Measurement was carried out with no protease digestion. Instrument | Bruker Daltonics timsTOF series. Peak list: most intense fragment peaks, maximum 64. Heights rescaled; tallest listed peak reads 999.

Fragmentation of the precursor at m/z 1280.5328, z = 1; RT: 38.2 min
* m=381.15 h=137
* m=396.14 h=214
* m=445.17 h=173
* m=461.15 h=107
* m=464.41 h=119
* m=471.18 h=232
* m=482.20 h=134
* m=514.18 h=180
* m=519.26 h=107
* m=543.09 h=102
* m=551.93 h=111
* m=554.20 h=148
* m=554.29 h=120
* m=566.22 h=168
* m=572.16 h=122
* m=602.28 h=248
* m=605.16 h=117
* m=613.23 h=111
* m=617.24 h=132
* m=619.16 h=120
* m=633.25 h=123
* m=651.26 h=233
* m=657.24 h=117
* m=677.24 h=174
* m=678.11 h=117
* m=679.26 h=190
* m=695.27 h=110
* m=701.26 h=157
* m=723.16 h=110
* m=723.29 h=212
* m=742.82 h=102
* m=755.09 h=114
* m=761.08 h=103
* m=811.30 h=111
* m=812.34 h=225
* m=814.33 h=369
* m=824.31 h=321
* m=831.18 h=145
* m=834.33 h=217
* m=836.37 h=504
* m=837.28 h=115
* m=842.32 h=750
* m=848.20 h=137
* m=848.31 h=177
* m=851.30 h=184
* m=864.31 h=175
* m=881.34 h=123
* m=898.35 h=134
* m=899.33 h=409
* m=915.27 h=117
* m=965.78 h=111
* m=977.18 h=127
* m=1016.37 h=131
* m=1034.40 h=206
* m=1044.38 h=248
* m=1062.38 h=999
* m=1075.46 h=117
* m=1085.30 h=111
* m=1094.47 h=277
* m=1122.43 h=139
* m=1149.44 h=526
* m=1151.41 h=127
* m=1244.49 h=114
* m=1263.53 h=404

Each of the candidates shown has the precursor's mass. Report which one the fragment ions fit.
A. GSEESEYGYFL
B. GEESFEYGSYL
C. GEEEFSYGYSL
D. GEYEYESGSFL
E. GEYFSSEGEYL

C. The b and y ion matches total 1 for A, 6 for B, 9 for C, 2 for D and 2 for E.

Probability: 99%
Matched peaks:
* 602.28 = y_5
* 836.37 = y_7
* 1094.47 = y_9
* 445.17 = b_4
* 679.26 = b_6
* 842.32 = b_7
* 899.33 = b_8
* 1062.38 = b_9
* 1149.44 = b_10
* 824.31 = b_7-H2O
* 881.34 = b_8-H2O
* 1044.38 = b_9-H2O
* 651.26 = a_6
* 814.33 = a_7
* 1034.40 = a_9
* 1263.53 = precursor-NH3